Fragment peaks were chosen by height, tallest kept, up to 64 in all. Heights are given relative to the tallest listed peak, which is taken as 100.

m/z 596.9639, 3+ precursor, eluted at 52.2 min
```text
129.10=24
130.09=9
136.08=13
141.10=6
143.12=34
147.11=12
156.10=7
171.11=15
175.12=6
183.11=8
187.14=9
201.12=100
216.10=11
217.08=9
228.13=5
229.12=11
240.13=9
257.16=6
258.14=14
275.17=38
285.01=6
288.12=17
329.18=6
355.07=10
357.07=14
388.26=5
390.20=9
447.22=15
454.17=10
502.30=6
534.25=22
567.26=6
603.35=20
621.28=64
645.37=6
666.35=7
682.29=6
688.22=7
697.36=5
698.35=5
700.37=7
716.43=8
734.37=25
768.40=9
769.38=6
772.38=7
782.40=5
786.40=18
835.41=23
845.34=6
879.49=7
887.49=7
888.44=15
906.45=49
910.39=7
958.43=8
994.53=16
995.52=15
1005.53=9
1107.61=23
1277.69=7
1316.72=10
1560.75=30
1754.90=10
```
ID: DLNDSHIDYLTNLQK
How sure: confident
Other contenders: none
Formula: C77H121N21O28 | Share of listed intensity explained: 42% | Bond coverage: 11 of 14 | Source protein: 5'-(N(7)-methyl 5'-triphosphoguanosine)-(mRNA) diphosphatase (CAALFM_C701190WA, A0A1D8PQS6) | Species: Candida albicans | Observed mass: 1787.870 Da | Residues the ladder does not order: D1-L2, N3-D4, S5-H6
Peak assignments: y1-H2O at 129.10, y1-NH3 at 130.09, imm. Y at 136.08, y1 at 147.11, a2 at 201.12, b2 at 229.12, y2-H2O at 257.16, y2-NH3 at 258.14, y2 at 275.17, LTN internal at 329.18, y3 at 388.26, NDSH internal at 454.17, y4 at 502.30, y5 at 603.35, y11^2 at 666.35, b6 at 682.29, y6 at 716.43, y13-NH3^2 at 772.38, y7 at 879.49, b8 at 910.39, y8 at 994.53, y9 at 1107.61, y13 at 1560.75

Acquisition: The sample comes from Candida albicans. Experimental condition: strain: T0; genotype: wild type; material: cells; medium: YPD; time: exponential phase (OD 1.0-1.5). The sample was digested using trypsin. The measurements were made on Q Exactive.